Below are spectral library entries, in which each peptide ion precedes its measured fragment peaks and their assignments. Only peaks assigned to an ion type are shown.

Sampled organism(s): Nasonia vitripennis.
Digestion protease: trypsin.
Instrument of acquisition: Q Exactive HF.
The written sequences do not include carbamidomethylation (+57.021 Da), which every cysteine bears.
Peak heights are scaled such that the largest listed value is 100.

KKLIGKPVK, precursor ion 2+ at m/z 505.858
129.102 = 100 y1-H2O
84.081 = 79 imm. K-NH3
754.518 = 37 y7
343.234 = 19 y3
882.618 = 19 y8
641.436 = 18 y6
257.196 = 16 b2
147.113 = 16 y1
441.811 = 16 y8++
497.349 = 15 prec-NH3++
528.356 = 14 y5
130.087 = 11 y1-NH3
496.852 = 9 prec-H2O++
864.598 = 8 b8
101.108 = 8 a1
370.282 = 8 b3
86.097 = 4 imm. L/I
70.066 = 4 imm. P
72.082 = 4 imm. V
433.301 = 3 y8-NH3++
483.367 = 3 b4
540.386 = 3 b5
How sure: near certain, 99%